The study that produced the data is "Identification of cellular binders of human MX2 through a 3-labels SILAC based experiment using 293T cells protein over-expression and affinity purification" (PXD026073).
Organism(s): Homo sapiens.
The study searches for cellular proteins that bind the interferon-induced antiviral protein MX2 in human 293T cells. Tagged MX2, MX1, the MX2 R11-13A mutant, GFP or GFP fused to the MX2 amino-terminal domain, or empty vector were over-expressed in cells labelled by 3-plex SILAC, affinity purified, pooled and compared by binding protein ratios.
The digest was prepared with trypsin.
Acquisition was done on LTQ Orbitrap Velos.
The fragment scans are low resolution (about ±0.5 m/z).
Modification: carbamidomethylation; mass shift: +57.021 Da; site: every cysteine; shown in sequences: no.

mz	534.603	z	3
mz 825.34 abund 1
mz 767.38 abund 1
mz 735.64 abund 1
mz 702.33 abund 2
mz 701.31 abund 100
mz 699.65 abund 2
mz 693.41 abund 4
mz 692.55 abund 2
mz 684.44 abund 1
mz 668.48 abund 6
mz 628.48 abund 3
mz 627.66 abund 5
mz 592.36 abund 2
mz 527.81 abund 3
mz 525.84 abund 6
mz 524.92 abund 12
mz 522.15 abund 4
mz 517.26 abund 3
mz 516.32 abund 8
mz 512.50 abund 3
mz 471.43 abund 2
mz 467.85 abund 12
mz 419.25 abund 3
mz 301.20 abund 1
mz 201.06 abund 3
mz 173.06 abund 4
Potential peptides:
- TVFAEHISDECK[Label:2H(4)]R[Label:13C(6)] (0.85)
Calculated monoisotopic mass: 1600.7913 Da
Bond coverage: 4 of 12
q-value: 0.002
From protein: Large ribosomal subunit protein uL3 (RPL3, P39023)
Residues: 104-116
Organism: Homo sapiens
Observed mass: 1600.787 Da
Order taken from the database: T1-V2, H6-R13
Ion assignments:
m/z 527.81: y8++
m/z 592.36: y9++
m/z 627.66: y10++
m/z 701.31: y11++
m/z 467.85: y11+++
m/z 201.06: b2
m/z 419.25: b4
m/z 173.06: a2